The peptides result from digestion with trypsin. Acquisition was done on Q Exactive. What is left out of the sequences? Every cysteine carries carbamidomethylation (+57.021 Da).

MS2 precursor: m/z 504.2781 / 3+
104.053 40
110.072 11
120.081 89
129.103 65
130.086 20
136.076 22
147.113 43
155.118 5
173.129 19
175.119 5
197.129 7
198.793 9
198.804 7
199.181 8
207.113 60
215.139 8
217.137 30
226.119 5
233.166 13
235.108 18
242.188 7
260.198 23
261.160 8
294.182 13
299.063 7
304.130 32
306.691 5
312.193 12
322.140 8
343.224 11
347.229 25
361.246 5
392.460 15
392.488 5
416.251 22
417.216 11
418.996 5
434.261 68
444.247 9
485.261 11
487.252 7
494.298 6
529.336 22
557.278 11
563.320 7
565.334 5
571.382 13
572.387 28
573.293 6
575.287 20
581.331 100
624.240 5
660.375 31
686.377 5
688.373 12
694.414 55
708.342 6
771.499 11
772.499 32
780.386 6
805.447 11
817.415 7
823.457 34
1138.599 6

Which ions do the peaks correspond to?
{"104.053": "imm(M)", "120.081": "imm(F)", "129.103": "y(1)-H2O+", "130.086": "y(1)-NH3+", "147.113": "y(1)+", "217.137": "a(2)+", "233.166": "internal LF-CO", "242.188": "y(2)-H2O+", "260.198": "y(2)+", "261.160": "internal LF", "347.229": "y(3)+", "416.251": "y(4)-H2O+", "434.261": "y(4)+", "444.247": "internal LKDS", "557.278": "b(5)-H2O+", "563.320": "y(5)-H2O+", "575.287": "b(5)+", "581.331": "y(5)+", "660.375": "a(6)+", "688.373": "b(6)+", "694.414": "y(6)+", "805.447": "y(7)-H2O+", "817.415": "b(7)+", "823.457": "y(7)+", "1138.599": "y(10)+"}

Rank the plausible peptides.
1. MLKDSIELFSSLK, confident, 99%
Likely also present: SFSLPLTIK [z=2] - b(2)+ 235.108, b(3)+ 322.140, y(3)+ 361.246, y(5)+ 571.382, y(7)+ 771.499